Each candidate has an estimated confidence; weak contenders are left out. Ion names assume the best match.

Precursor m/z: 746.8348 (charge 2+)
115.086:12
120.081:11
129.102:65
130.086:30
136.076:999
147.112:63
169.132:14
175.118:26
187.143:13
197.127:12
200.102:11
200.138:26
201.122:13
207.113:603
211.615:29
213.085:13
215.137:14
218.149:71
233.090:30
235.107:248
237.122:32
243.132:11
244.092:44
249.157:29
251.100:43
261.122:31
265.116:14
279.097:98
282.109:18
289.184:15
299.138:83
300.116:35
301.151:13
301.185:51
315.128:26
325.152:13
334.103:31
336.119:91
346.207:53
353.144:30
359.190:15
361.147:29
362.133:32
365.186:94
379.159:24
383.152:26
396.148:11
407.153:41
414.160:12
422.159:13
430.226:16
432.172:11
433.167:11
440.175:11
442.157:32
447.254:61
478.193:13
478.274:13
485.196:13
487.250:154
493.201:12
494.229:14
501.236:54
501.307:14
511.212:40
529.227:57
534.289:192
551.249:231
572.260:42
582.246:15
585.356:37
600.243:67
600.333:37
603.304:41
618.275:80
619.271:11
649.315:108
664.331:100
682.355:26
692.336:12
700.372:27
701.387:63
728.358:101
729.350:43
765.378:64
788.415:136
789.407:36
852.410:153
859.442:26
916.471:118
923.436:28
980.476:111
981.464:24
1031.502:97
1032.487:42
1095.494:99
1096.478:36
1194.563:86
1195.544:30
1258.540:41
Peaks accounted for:
y1 +K 147.112
y2 +A 218.149
y3 +M[+15.9949] 365.186
y4 +E 494.229
y5 +G 551.249
y6 +I 664.331
y7 +T 765.378
y8 +S 852.410
y10 +GA 980.476
y11 +D 1095.494
b2 +AY 235.107
y1-H2O 129.102
y1-NH3 130.086
y2-H2O 200.138
y2-NH3 201.122
y3-CH4SO 301.185
y4-CH4SO 430.226
y5-CH4SO 487.250
y6-CH4SO 600.333
y7-CH4SO 701.387
y8-CH4SO 788.415
y9-CH4SO 859.442
y10-CH4SO 916.471
y11-CH4SO 1031.502
y12-CH4SO 1194.563
a2 207.113
int TI-CO 187.143
int TI-H2O 197.127
int TI 215.137
int DGA 244.092
int YD-CO 251.100
int YD 279.097
int GEM[+15.9949] 334.103
int YDG 336.119
int STIG 359.190
int YDGA 407.153
int YYD 442.157
immonium Y 136.076
y8-CH4SO isotope 789.407
y10 isotope 981.464
Top candidate: AYYDGASTIGEM[+15.9949]AK [very strong, 99%]
PTMs: oxidation on M12
Formula: C64H97N15O24S
Monoisotopic mass: 1491.6552 Da
Intensity explained: 68%
Residues whose order the peaks leave open: A1-Y2, G5-A6

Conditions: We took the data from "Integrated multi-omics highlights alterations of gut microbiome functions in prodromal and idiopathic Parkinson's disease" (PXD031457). The sample: organism: human gut metagenome; material: feces. The digest was prepared with trypsin. The peptides were measured on Q Exactive HF.